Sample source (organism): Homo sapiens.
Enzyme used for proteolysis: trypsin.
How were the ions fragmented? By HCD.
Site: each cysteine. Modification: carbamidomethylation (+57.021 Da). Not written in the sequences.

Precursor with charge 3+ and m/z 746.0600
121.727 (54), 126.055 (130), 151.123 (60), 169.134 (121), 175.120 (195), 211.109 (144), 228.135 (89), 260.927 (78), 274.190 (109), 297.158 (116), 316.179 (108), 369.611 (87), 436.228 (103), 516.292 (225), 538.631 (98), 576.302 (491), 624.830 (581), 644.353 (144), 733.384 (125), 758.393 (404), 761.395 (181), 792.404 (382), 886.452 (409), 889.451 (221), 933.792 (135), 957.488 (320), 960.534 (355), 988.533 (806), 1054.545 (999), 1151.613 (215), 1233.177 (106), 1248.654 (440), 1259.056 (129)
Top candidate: (ac)-VQEKQHPVPPPAQNQNQVR
Certainty: very likely, 95%
Alternative assignments: none in contention
PTMs: acetylation on the N-terminus
Chemical formula: C96H154N32O30
Mass error: +3.3 ppm
Matched intensity: 81%
Bond coverage: 12 of 18
Source protein: Zyxin (ZYX, Q15942)
Protein's organism: Homo sapiens
Peak annotations: y1 (175.120); int QV (228.135); y2 (274.190); int PAQ (297.158); b7-18^2+ (436.228); y4 (516.292); y10^2+ (576.302); y11^2+ (624.830); y5 (644.353); y6 (758.393); b6 (792.404); y7 (886.452); b7 (889.451); y8 (957.488); a8 (960.534); b8 (988.533); y9 (1054.545); y10 (1151.613); y11 (1248.654)